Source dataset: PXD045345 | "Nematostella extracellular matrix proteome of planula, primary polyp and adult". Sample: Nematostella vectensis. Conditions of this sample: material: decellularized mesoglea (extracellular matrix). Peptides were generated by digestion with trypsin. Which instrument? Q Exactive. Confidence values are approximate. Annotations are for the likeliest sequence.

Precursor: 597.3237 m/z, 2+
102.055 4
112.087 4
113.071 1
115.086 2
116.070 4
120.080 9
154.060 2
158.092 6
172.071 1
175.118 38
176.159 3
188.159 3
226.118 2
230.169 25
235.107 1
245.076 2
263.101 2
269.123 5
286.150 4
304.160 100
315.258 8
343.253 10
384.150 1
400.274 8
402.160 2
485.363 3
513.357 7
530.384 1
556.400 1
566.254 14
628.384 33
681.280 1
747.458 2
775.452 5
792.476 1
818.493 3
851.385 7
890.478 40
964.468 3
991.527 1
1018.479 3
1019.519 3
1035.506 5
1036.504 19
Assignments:
175.118 → y1 +R
304.160 → y2 +E
566.254 → y4 +FD
681.280 → y5 +D
851.385 → y7 +GL
343.253 → b1 +(+229.16)-L
400.274 → b2 +G
513.357 → b3 +L
628.384 → b4 +D
775.452 → b5 +F
890.478 → b6 +D
1019.519 → b7 +E
158.092 → y1-NH3
286.150 → y2-H2O
402.160 → y3-NH3
315.258 → a1
485.363 → a3
747.458 → a5
991.527 → a7
235.107 → internal-DF-CO
245.076 → internal-DE
263.101 → internal-DF
102.055 → immonium E
112.087 → immonium R-NH3
120.080 → immonium F
230.169 → whole tag
Best hit: (+229.16)-LGLDFDER
P(correct): 0.99
Competing matches: none found
Elemental formula: C50[13C]4H85N12[15N]O17; Explained intensity: 84%; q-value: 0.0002